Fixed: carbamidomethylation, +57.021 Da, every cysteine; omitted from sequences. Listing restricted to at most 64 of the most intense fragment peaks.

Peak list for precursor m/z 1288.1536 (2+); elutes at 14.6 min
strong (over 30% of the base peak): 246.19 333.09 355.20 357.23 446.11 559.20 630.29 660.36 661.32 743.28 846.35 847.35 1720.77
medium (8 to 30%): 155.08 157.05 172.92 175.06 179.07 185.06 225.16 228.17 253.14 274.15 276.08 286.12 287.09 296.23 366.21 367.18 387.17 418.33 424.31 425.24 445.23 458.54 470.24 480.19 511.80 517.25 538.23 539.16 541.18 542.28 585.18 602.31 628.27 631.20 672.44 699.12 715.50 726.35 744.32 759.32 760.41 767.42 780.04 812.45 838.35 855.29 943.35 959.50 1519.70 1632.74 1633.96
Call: IAIGDCILSINEESTISVTNAQAR
Conf.: very strong, 99%
Alternatives: none in contention
Modifications: only the fixed ones; Calculated mass: 2574.2959 Da; Matched intensity: 51%; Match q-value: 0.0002
Interpreted peaks:
* 846.35 = y8
* 660.36 = y6
* 630.29 = b6
* 559.20 = y5
* 847.35 = y8 M+1
* 246.19 = y2
* 355.20 = b4
* 661.32 = y6 M+1
* 743.28 = b7
* 185.06 = b2
* 631.20 = b6 M+1
* 602.31 = a6
* 470.24 = b5
* 175.06 = y1
* 445.23 = y4
* 759.32 = y7
* 744.32 = b7 M+1
* 541.18 = y5-H2O
* 838.35 = b8-H2O
* 726.35 = b7-NH3
* 1632.74 = y15
* 943.35 = b9
* 1519.70 = y14
* 157.05 = a2 or y1-H2O
* 228.17 = y2-H2O
* 959.50 = y9

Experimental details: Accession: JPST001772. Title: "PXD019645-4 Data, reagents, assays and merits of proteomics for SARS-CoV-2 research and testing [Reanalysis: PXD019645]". Protein cleavage by trypsin. Measured on Orbitrap Fusion Lumos. MS2 resolution: low (0.5 m/z tolerance).